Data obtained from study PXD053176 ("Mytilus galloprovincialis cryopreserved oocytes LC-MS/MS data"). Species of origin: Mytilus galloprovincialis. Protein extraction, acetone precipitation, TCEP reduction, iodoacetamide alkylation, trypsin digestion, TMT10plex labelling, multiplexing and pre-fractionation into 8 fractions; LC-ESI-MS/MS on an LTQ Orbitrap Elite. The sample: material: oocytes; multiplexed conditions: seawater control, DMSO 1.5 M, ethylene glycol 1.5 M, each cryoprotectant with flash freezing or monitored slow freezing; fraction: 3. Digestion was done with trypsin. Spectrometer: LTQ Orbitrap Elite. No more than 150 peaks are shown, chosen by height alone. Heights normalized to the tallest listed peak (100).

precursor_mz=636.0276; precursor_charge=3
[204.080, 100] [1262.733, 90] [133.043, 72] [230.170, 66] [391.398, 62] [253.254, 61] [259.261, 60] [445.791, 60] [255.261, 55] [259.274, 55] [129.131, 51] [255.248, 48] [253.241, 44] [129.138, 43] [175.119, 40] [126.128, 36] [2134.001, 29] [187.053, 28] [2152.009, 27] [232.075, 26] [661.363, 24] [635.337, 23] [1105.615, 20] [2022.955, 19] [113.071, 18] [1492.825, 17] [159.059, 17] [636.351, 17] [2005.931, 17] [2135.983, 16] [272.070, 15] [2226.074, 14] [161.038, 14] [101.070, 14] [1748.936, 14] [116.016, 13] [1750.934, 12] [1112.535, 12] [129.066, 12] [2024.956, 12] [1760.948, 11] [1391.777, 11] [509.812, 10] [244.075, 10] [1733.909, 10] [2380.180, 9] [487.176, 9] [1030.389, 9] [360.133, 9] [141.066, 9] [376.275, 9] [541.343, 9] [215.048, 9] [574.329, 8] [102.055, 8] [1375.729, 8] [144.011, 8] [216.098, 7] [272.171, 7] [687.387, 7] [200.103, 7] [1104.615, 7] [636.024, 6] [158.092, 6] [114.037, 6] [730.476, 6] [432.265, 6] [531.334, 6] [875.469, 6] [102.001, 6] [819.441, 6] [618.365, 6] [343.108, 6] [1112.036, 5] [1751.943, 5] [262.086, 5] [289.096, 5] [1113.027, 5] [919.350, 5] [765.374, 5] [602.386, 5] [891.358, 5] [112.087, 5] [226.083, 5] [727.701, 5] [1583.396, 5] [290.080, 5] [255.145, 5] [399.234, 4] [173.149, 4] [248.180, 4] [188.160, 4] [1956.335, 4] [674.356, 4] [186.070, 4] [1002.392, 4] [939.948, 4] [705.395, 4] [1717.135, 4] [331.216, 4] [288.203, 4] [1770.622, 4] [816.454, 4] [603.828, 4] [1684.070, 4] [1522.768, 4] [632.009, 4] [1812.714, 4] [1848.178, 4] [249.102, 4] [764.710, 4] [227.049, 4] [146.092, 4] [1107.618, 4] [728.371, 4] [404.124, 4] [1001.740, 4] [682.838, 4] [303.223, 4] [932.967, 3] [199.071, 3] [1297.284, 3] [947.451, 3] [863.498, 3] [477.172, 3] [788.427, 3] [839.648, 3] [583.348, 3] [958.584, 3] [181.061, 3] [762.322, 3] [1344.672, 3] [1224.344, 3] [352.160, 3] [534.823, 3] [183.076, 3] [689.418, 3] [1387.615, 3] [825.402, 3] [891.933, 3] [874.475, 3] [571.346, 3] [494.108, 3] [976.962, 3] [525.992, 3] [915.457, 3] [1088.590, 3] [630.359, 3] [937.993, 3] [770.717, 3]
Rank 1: (tmt)-TTVSSNEEVTK(tmt)PR - fairly high, 90%
PTMs: a TMT 6/10/11-plex tag on the N-terminus and a TMT 6/10/11-plex tag on K11
Calculated monoisotopic mass: 1905.0573 Da
Bonds covered: 10 of 12
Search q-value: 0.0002
From protein: Homeobox domain-containing protein (MGAL_10B049468, A0A8B6GNB2)
Residues: 1738-1750
Taxon: Mytilus galloprovincialis
Residues whose order the peaks leave open: E8-V9, T10-K11
Identified fragments: E immonium (102.055), R-17 immonium (112.087), reporter (126.128), reporter (129.131), reporter (129.138), y1-17 (158.092), y1 (175.119), cleaved tag (230.170), y2-17 (255.145), y2 (272.171), a1 (303.223), b1 (331.216), b2 (432.265), b3 (531.334), b4 (618.365), parent^3 (636.024), b5-18 (687.387), b5 (705.395), y4 (730.476), y12^2 (788.427), b6 (819.441), y6 (958.584), y10 (1375.729)